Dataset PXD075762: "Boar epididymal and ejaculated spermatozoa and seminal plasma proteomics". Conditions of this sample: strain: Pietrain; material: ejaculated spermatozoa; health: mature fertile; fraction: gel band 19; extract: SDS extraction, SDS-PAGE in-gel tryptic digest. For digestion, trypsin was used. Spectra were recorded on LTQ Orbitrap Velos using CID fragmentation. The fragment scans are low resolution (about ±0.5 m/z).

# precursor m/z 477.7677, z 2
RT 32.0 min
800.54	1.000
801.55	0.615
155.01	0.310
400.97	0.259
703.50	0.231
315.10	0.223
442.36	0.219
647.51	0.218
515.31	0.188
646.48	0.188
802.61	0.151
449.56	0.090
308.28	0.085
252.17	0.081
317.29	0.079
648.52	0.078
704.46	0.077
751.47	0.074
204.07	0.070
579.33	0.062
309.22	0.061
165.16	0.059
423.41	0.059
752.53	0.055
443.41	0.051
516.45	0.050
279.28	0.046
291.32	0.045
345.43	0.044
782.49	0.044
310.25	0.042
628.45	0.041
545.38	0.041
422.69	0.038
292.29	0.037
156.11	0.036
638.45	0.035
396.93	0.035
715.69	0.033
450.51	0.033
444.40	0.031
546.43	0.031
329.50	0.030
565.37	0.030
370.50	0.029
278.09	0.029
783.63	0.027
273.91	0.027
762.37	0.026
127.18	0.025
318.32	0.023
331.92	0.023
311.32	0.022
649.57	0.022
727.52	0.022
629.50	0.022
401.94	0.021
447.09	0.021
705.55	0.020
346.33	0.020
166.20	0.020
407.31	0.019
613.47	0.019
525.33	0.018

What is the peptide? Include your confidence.
GPPGSEIIGK [firm, 99%]

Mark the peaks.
[(800.54, "y8"), (801.55, "y8 isotope"), (155.01, "b2"), (400.97, "y8²⁺"), (703.50, "y7"), (646.48, "y6"), (449.56, "y9²⁺"), (252.17, "b3"), (317.29, "y3"), (704.46, "y7 isotope"), (751.47, "b8"), (782.49, "y8-H2O"), (628.45, "y6-H2O"), (638.45, "b7"), (783.63, "y8-H2O isotope"), (127.18, "a2"), (525.33, "b6")]

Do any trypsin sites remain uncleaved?
Count: 0.